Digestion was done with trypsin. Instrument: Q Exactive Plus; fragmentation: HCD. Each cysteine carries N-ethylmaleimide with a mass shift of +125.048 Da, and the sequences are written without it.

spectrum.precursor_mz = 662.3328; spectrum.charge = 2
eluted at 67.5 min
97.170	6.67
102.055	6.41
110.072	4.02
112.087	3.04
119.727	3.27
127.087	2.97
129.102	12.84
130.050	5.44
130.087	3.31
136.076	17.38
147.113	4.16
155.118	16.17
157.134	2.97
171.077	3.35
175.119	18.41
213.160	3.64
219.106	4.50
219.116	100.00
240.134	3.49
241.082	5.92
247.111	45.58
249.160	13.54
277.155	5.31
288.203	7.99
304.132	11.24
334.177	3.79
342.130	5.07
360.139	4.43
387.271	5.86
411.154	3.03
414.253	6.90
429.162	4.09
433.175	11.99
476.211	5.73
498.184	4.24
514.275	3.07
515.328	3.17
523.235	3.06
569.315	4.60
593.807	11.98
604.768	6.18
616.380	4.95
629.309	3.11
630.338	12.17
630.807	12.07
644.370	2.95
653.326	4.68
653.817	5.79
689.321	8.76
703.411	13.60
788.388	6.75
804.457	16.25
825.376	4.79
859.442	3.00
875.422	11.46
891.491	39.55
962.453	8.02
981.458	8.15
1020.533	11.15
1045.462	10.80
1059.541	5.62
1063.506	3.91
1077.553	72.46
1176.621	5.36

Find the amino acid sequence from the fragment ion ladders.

With m/z 662.3328 and charge 2+, the precursor has a neutral mass of 1322.651 Da.

The y-ion series, read from the C-terminus, with a start of 19.018 (water plus a proton):
y1 175.119: +156.101 = R
y2 288.203: +113.084 = L/I
y3 387.271: +99.068 = V
y4 515.328: +128.057 = Q
y5 616.380: +101.052 = T
y6 703.411: +87.031 = S
y7 804.457: +101.046 = T
y8 891.491: +87.034 = S
y9 1020.533: +129.042 = E
y10 1077.553: +57.020 = G
y11 1176.621: +99.068 = V
MH+ exceeds the last y ion by 147.04, corresponding to M(+15.99)

The b series goes from the N-terminus, and its starting value is a proton (1.007):
b2 247.111: +246.104 = a gap consistent with M(+15.99) + V
b3 304.132: +57.021 = G
b4 433.175: +129.043 = E

Match = M[Oxidation]VGESTSTQVLR, mass (calc.) = 1322.650 Da. Caveat: nothing in these steps tells L from I.

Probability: 99%
Assigned peaks: a2 = 219.116; y10 = 1077.553; b2 = 247.111; y8 = 891.491; y1 = 175.119; y7 = 804.457; y6 = 703.411; prec-64^2 = 630.338; b4 = 433.175; b3 = 304.132; y9 = 1020.533; y2 = 288.203; imm. E = 102.055; y3 = 387.271; prec-17^2 = 653.817; y10-18 = 1059.541; y11 = 1176.621; y5 = 616.380; prec-18^2 = 653.326; VL internal = 213.160; b3-64 = 240.134; y4 = 515.328; imm. R-17 = 112.087